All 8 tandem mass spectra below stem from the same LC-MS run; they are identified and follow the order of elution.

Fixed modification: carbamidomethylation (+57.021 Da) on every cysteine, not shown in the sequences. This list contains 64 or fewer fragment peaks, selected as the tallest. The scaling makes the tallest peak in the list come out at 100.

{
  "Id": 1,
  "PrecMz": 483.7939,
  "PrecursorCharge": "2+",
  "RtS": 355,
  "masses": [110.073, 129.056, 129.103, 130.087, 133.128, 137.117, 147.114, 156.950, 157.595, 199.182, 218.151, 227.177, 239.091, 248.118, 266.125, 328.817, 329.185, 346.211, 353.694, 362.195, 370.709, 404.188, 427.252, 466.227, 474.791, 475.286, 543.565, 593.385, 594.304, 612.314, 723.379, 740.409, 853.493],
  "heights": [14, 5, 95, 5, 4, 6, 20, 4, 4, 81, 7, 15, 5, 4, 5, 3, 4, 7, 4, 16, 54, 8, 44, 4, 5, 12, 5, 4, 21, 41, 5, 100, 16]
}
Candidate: LLKEHQAK
Certainty: confident
Source protein: Biogenesis of lysosome-related organelles complex 1 subunit 1 (BLOC1S1, P78537)
Residues: 33-40
Ion assignments: 147.114 [y_1] | 218.151 [y_2] | 346.211 [y_3] | 612.314 [y_5] | 740.409 [y_6] | 370.709 [y_6 2+] | 853.493 [y_7] | 427.252 [y_7 2+] | 227.177 [b_2] | 129.103 [y_1-H2O] | 130.087 [y_1-NH3] | 329.185 [y_3-NH3] | 594.304 [y_5-H2O] | 723.379 [y_6-NH3] | 362.195 [y_6-NH3 2+] | 199.182 [a_2] | 474.791 [parent-H2O 2+] | 266.125 [int. HQ] | 110.073 [imm H]

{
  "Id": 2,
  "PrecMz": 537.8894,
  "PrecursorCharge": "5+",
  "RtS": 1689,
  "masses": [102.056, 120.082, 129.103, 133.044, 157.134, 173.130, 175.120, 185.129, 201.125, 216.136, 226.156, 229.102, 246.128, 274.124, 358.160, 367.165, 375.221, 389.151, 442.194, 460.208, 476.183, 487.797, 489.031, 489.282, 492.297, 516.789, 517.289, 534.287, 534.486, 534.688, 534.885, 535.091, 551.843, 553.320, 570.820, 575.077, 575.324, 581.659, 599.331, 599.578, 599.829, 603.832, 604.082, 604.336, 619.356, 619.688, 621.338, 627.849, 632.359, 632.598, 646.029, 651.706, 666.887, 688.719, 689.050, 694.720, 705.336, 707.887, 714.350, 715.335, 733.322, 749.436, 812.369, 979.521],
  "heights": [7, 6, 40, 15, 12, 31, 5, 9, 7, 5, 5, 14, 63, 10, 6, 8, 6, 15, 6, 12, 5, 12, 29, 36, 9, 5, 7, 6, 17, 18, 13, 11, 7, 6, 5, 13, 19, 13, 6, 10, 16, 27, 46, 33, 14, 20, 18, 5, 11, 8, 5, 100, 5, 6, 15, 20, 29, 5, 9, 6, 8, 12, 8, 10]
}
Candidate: CIDSKEPIERPEEKPKKEGFIR
Certainty: confident
Source protein: Protein PRRC2C (PRRC2C, Q9Y520)
Residues: 953-974
Ion assignments: 175.120 [y_1] | 492.297 [y_4] | 621.338 [y_5] | 749.436 [y_6] | 375.221 [y_6 2+] | 487.797 [y_8 2+] | 551.843 [y_9 2+] | 581.659 [y_14 3+] | 619.356 [y_15 3+] | 651.706 [y_16 3+] | 694.720 [y_17 3+] | 274.124 [b_2] | 389.151 [b_3] | 476.183 [b_4] | 733.322 [b_6] | 367.165 [b_6 2+] | 358.160 [b_6-H2O 2+] | 812.369 [b_7-H2O] | 133.044 [a_1] | 246.128 [a_2] | 534.287 [parent-H2O 5+] | 534.486 [parent-NH3 5+] | 460.208 [int. DSKE] | 102.056 [imm E] | 120.082 [imm F] | 534.688 [parent-NH3 5+ iso1] | 534.885 [parent-NH3 5+ iso2] | 535.091 [parent-NH3 5+ iso3] | 619.688 [y_15 3+ iso1]

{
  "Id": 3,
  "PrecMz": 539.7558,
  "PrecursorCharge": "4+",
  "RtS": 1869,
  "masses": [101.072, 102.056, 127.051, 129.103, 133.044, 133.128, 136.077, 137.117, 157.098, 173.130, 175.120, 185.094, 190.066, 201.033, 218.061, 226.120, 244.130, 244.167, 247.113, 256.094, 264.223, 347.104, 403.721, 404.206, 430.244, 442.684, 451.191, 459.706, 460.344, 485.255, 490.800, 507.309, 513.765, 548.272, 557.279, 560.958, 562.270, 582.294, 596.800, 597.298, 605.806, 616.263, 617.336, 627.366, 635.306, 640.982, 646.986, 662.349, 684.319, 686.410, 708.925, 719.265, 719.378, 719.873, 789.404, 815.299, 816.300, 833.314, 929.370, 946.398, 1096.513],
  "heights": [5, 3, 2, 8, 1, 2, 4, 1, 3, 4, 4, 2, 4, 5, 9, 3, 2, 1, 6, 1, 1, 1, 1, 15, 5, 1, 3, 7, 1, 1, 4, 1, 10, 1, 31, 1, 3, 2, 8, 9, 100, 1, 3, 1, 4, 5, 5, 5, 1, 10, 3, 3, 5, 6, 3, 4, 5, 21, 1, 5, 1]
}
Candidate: GCEEDKNLPSGYGYRPASR
Certainty: confident
Source protein: Inositol hexakisphosphate and diphosphoinositol-pentakisphosphate kinase 2 (PPIP5K2, O43314)
Residues: 899-917
Ion assignments: 175.120 [y_1] | 430.244 [y_4] | 403.721 [y_7 2+] | 485.255 [y_8 2+] | 513.765 [y_9 2+] | 557.279 [y_10 2+] | 605.806 [y_11 2+] | 404.206 [y_11 3+] | 662.349 [y_12 2+] | 719.378 [y_13 2+] | 560.958 [y_15 3+] | 646.986 [y_17 3+] | 218.061 [b_2] | 347.104 [b_3] | 719.265 [b_6] | 833.314 [b_7] | 946.398 [b_8] | 789.404 [y_7-NH3] | 548.272 [y_10-H2O 2+] | 596.800 [y_11-H2O 2+] | 597.298 [y_11-NH3 2+] | 815.299 [b_7-H2O] | 929.370 [b_8-NH3] | 190.066 [a_2] | 157.098 [int. PS-CO] | 185.094 [int. PS] | 244.130 [int. DK] | 102.056 [imm E] | 133.044 [imm C(cam)] | 136.077 [imm Y] | 719.873 [y_13 2+ iso1]

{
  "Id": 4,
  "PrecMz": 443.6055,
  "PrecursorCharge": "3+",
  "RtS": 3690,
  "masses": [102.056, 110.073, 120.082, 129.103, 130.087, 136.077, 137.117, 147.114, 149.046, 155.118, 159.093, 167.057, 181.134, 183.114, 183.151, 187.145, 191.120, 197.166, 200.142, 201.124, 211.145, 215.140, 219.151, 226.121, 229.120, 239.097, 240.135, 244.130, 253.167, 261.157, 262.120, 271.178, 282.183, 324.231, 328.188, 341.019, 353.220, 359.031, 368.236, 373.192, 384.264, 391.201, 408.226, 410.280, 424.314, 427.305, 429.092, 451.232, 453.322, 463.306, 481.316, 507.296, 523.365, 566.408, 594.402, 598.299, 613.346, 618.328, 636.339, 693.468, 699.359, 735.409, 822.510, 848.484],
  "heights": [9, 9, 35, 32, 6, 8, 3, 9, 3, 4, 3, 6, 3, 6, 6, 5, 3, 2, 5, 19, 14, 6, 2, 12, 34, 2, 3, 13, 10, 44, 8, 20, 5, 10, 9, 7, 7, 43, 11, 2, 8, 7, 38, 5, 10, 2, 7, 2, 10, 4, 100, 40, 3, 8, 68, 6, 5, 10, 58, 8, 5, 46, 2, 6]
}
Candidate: KAAPLIVEVFNK
Certainty: confident
Source protein: Zinc finger protein 592 (ZNF592, Q92610)
Residues: 546-557
Ion assignments: 147.114 [y_1] | 261.157 [y_2] | 408.226 [y_3] | 507.296 [y_4] | 636.339 [y_5] | 735.409 [y_6] | 200.142 [b_2] | 271.178 [b_3] | 368.236 [b_4] | 481.316 [b_5] | 594.402 [b_6] | 693.468 [b_7] | 822.510 [b_8] | 129.103 [y_1-H2O] | 130.087 [y_1-NH3] | 244.130 [y_2-NH3] | 391.201 [y_3-NH3] | 618.328 [y_5-H2O] | 183.114 [b_2-NH3] | 253.167 [b_3-H2O] | 463.306 [b_5-H2O] | 453.322 [a_5] | 566.408 [a_6] | 183.151 [int. PL-CO] | 201.124 [int. VE-CO] | 211.145 [int. PL] | 229.120 [int. VE] | 240.135 [int. AAP] | 262.120 [int. FN] | 282.183 [int. APL] | 324.231 [int. PLI] | 328.188 [int. VEV] | 353.220 [int. AAPL] | 102.056 [imm E] | 120.082 [imm F]

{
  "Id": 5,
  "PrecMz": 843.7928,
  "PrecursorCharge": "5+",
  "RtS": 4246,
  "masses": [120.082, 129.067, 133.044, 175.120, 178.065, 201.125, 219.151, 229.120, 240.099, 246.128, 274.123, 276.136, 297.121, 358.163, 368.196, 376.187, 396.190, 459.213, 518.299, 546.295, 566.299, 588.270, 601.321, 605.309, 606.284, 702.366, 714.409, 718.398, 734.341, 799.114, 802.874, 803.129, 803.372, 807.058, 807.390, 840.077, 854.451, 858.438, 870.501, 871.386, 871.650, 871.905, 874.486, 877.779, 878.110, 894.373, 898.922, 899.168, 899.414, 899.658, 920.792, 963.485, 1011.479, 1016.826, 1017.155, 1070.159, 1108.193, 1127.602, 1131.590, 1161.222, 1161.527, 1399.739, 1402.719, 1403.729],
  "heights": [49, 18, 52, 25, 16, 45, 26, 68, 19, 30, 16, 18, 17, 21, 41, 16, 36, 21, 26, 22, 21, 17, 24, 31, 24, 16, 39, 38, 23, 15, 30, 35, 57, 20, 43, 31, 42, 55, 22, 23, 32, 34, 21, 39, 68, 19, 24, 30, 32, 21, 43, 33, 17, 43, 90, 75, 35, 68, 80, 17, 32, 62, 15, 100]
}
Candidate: VEETFQCICCQELVFRPITTVCQHNVCKDCLDR
Certainty: probable
Source protein: E3 ubiquitin-protein ligase UHRF1 (UHRF1, Q96T88)
Residues: 718-750
Ion assignments: 175.120 [y_1] | 807.058 [y_19 3+] | 840.077 [y_20 3+] | 877.779 [y_21 3+] | 920.792 [y_22 3+] | 963.485 [y_23 3+] | 1016.826 [y_24 3+] | 1070.159 [y_25 3+] | 229.120 [b_2] | 358.163 [b_3] | 459.213 [b_4] | 606.284 [b_5] | 734.341 [b_6] | 894.373 [b_7] | 1161.527 [y_9-H2O] | 588.270 [b_5-H2O] | 201.125 [a_2] | 120.082 [imm F] | 133.044 [imm C(cam)] | 807.390 [y_19 3+ iso1] | 878.110 [y_21 3+ iso1] | 1017.155 [y_24 3+ iso1]

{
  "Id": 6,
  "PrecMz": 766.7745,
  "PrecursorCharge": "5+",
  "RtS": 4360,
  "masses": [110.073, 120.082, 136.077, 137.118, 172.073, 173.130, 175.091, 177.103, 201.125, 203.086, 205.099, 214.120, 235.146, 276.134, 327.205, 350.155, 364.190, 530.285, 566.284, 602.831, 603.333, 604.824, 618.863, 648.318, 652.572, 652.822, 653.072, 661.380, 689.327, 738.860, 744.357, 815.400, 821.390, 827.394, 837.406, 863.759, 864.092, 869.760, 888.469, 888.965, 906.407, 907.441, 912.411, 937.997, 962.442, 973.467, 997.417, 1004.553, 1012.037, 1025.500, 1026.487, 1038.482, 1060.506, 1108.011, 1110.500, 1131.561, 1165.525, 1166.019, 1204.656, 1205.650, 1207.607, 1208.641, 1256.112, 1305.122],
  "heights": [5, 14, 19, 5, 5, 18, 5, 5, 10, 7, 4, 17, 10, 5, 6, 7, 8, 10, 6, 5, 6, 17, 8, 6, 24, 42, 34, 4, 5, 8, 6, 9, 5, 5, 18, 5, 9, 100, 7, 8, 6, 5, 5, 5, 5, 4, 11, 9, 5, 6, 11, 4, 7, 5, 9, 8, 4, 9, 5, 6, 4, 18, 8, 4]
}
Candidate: MAFLDTTGCLIPPAYEPWREHNVPEEKDEKEK
Certainty: probable
Source protein: Syntaxin-binding protein 5 (STXBP5, Q5T5C0)
Residues: 861-892
Ion assignments: 648.318 [y_5] | 1131.561 [y_9] | 566.284 [y_9 2+] | 1025.500 [y_16 2+] | 837.406 [y_20 3+] | 869.760 [y_21 3+] | 203.086 [b_2] | 350.155 [b_3] | 997.417 [b_9] | 1110.500 [b_10] | 175.091 [a_2] | 110.073 [imm H] | 120.082 [imm F] | 136.077 [imm Y]

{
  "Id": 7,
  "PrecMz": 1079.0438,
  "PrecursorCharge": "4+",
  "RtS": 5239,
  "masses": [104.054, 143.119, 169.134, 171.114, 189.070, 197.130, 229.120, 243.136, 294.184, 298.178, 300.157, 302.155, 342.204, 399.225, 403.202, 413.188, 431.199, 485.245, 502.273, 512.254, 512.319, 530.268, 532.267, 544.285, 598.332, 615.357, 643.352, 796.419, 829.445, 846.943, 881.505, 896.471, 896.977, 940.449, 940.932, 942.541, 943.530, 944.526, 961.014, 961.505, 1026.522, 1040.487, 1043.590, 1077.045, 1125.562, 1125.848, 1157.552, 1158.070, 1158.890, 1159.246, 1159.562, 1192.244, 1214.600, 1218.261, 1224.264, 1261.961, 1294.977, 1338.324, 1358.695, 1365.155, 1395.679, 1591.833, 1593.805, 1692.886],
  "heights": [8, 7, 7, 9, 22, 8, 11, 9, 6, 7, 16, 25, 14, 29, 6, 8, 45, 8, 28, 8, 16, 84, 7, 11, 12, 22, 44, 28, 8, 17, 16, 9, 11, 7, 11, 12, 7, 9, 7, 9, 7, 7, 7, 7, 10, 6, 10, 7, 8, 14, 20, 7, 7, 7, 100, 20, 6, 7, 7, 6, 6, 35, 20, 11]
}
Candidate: MGLEVIPVTSTTNKITAEDCTMEVTPGAEIQDGRFNLFK
Certainty: probable
Source protein: Pre-mRNA 3'-end-processing factor FIP1 (FIP1L1, Q6UN15)
Residues: 197-235
Ion assignments: 294.184 [y_2] | 881.505 [y_7] | 1591.833 [y_14] | 796.419 [y_14 2+] | 1692.886 [y_15] | 846.943 [y_15 2+] | 896.471 [y_16 2+] | 1026.522 [y_18 2+] | 1077.045 [y_19 2+] | 1158.890 [y_31 3+] | 1224.264 [y_33 3+] | 1261.961 [y_34 3+] | 1294.977 [y_35 3+] | 189.070 [b_2] | 302.155 [b_3] | 431.199 [b_4] | 530.268 [b_5] | 643.352 [b_6] | 413.188 [b_4-H2O] | 512.254 [b_5-H2O] | 403.202 [a_4] | 502.273 [a_5] | 615.357 [a_6] | 143.119 [int. GL-CO] | 169.134 [int. PV-CO] | 171.114 [int. GL] | 197.130 [int. PV] | 229.120 [int. EV] | 243.136 [int. LE] | 298.178 [int. PVT] | 300.157 [int. GLE] | 342.204 [int. LEV] | 399.225 [int. GLEV] | 104.054 [imm M] | 896.977 [y_16 2+ iso1]

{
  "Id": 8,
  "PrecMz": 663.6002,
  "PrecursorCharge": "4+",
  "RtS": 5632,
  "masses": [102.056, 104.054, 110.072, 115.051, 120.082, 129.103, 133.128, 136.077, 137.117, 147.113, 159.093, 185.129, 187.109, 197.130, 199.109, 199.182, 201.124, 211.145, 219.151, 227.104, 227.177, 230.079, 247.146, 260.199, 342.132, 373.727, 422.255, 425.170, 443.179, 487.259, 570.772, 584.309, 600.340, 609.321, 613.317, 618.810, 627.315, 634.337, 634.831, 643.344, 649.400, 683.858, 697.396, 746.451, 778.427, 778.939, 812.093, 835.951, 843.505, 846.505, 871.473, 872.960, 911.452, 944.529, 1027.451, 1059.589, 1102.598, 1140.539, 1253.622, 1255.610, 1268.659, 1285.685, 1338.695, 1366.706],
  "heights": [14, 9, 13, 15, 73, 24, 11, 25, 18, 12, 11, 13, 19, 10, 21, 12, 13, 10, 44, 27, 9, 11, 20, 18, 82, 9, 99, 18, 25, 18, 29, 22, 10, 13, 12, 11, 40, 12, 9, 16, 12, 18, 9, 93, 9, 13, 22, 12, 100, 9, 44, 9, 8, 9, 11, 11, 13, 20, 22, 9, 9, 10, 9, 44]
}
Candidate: GGDGPMCRPVILLPEDTPPFLELK
Certainty: confident
Source protein: DNA mismatch repair protein Msh6 (MSH6, P52701)
Residues: 1069-1092
Ion assignments: 147.113 [y_1] | 260.199 [y_2] | 649.400 [y_5] | 746.451 [y_6] | 373.727 [y_6 2+] | 843.505 [y_7] | 422.255 [y_7 2+] | 1059.589 [y_9] | 1285.685 [y_11] | 643.344 [y_11 2+] | 115.051 [b_2] | 230.079 [b_3] | 1027.451 [b_10] | 1140.539 [b_11] | 570.772 [b_11 2+] | 1253.622 [b_12] | 627.315 [b_12 2+] | 1366.706 [b_13] | 683.858 [b_13 2+] | 129.103 [y_1-H2O] | 1268.659 [y_11-NH3] | 634.337 [y_11-H2O 2+] | 634.831 [y_11-NH3 2+] | 197.130 [int. PV] | 199.109 [int. TP] | 199.182 [int. IL-CO] | 211.145 [int. LP] | 227.104 [int. PE] | 227.177 [int. IL] | 342.132 [int. PED] | 443.179 [int. PEDT] | 487.259 [int. PFLE] | 584.309 [int. PPFLE] | 600.340 [int. PFLEL] | 697.396 [int. PPFLEL] | 102.056 [imm E] | 104.054 [imm M] | 120.082 [imm F]

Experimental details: Sample: Homo sapiens. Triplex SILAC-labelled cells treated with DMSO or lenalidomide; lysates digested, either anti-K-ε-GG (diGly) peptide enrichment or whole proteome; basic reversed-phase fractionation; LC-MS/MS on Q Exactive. Sample conditions: extract: whole proteome; method: triplex SILAC (light/medium/heavy), basic reversed-phase fractionation, Q Exactive; silac mix: light DMSO, medium lenalidomide 1 uM, heavy lenalidomide 10 uM; fraction: 17. Digestion enzyme: trypsin. Fragmentation by HCD.